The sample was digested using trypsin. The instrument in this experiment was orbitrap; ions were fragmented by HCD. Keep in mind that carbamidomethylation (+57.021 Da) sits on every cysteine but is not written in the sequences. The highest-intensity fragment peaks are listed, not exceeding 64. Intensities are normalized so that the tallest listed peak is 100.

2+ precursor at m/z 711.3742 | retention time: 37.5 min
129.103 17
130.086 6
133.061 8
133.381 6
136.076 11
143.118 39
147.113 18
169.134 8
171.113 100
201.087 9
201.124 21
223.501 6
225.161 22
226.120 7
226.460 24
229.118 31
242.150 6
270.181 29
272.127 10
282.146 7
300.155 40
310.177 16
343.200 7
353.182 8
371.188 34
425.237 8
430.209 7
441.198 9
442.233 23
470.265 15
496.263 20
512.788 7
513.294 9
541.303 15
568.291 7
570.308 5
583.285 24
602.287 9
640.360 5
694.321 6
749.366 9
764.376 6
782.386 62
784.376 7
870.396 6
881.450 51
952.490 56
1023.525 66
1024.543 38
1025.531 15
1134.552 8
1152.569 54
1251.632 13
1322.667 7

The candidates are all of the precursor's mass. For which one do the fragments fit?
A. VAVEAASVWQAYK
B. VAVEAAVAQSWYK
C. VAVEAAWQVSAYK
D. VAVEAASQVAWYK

Answer: B
b and y ions that find a matching peak: 12 for A, 16 for B, 12 for C and 13 for D.

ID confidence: 99%
Ions assigned:
mz,ion
147.113,y1
310.177,y2
496.263,y3
583.285,y4
782.386,y6
881.450,y7
952.490,y8
1023.525,y9
1152.569,y10
1251.632,y11
1322.667,y12
171.113,b2
270.181,b3
470.265,b5
541.303,b6
640.360,b7
129.103,y1-H2O
130.086,y1-NH3
694.321,y5-NH3
764.376,y6-H2O
1134.552,y10-H2O
143.118,a2
201.087,int. EA
201.124,int. VE-CO
229.118,int. VE
242.150,int. AAV
272.127,int. EAA
282.146,int. AVE-H2O
300.155,int. AVE
136.076,imm. Y